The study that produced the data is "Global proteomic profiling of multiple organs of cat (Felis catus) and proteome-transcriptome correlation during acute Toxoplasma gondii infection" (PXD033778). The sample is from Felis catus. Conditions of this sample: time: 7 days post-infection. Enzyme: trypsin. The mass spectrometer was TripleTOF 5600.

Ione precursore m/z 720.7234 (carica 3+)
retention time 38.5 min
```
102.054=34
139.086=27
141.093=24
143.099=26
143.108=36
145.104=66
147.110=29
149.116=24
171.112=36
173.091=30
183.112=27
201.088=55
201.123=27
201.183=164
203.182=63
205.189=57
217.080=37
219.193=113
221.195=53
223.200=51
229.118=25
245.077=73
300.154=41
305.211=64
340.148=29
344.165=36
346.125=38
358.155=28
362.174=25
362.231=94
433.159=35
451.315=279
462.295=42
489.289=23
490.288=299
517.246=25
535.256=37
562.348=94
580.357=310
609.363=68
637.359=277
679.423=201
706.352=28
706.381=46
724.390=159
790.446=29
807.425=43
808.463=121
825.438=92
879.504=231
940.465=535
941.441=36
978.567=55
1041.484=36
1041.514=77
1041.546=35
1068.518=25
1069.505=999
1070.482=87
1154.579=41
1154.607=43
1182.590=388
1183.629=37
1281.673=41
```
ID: (+304.21)-GQFSTDELVAEVEK(+304.21)
Assignment confidence: 0.99
Modifications: an iTRAQ 8-plex tag on the N-terminus and an iTRAQ 8-plex tag on K14; Elemental formula: C81[13C]14H154N22[15N]2O32; Monoisotopic mass: 2159.1571 Da; Neutral mass: 2159.148 Da; Order not shown by the fragments: none
Interpreted peaks:
mz,ion
1069.505,b7
940.465,b6
1182.590,b8
580.357,y2
490.288,b2
451.315,y1
637.359,b3
879.504,y5
679.423,y3
724.390,b4
808.463,y4
362.231,b1
562.348,y2-H2O
825.438,b5
1041.514,a7
245.077,int(DE)
609.363,a3
305.211,whole tag
978.567,y6
201.088,int(AE)
706.381,b4-H2O
807.425,b5-H2O
462.295,a2
300.154,int(VAE)
1281.673,b9
346.125,int(TDE)
217.080,int(TD)
171.112,int(VA)
102.054,imm(E)
173.091,int(AE-CO)
790.446,y4-H2O
201.123,int(EV-CO)
229.118,int(EV)